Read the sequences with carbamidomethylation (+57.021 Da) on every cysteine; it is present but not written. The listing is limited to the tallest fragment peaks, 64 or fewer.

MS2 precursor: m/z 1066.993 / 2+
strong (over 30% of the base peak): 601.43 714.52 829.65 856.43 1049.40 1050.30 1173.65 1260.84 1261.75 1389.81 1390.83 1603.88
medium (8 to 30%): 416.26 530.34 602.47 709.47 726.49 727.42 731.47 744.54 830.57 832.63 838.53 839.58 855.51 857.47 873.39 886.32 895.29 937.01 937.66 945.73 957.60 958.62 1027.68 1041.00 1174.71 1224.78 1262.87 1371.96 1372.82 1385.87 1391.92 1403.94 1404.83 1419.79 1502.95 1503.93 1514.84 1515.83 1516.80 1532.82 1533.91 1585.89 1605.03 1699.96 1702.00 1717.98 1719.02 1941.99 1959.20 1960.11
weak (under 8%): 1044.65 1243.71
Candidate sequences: {"DQTANTLESTDQDIANQIR": "90%"}
Modified residues: none
Molecular formula: C85H141N27O37
Monoisotopic mass: 2131.9982 Da
Backbone bonds with an ion: 12 of 18
Protein's organism: Bacillus subtilis
Residues the ladder does not order: D1-Q2, T10-D11, A15-R19
Identified fragments: 416.26 -> b(4), 530.34 -> b(5) or y(4), 601.43 -> y(5), 602.47 -> y(5) isotope, 714.52 -> y(6), 726.49 -> b(7)-H2O, 727.42 -> b(7)-NH3, 744.54 -> b(7), 829.65 -> y(7), 830.57 -> y(7) isotope, 855.51 -> b(8)-H2O, 856.43 -> b(8)-NH3, 857.47 -> b(8)-NH3 isotope, 873.39 -> b(8), 895.29 -> y(16)++, 945.73 -> y(17)++, 957.60 -> y(8), 958.62 -> y(8) isotope, 1044.65 -> b(10)-NH3, 1173.65 -> y(10), 1174.71 -> y(10) isotope, 1243.71 -> y(11)-NH3, 1260.84 -> y(11), 1261.75 -> y(11) isotope, 1389.81 -> y(12), 1390.83 -> y(12) isotope, 1419.79 -> b(13), 1502.95 -> y(13), 1503.93 -> y(13) isotope, 1514.84 -> b(14)-H2O, 1515.83 -> b(14)-H2O isotope, 1532.82 -> b(14), 1533.91 -> b(14) isotope, 1585.89 -> y(14)-H2O or b(15)-H2O, 1603.88 -> y(14), 1605.03 -> y(14) isotope, 1699.96 -> y(15)-H2O or b(16)-H2O, 1717.98 -> y(15), 1719.02 -> y(15) isotope, 1941.99 -> b(18)-NH3

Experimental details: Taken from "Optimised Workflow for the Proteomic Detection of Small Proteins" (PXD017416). Sample from Bacillus subtilis subsp. subtilis str. 168. The digestion used trypsin. Fragmentation: CID. MS2 resolution: low (0.5 m/z tolerance).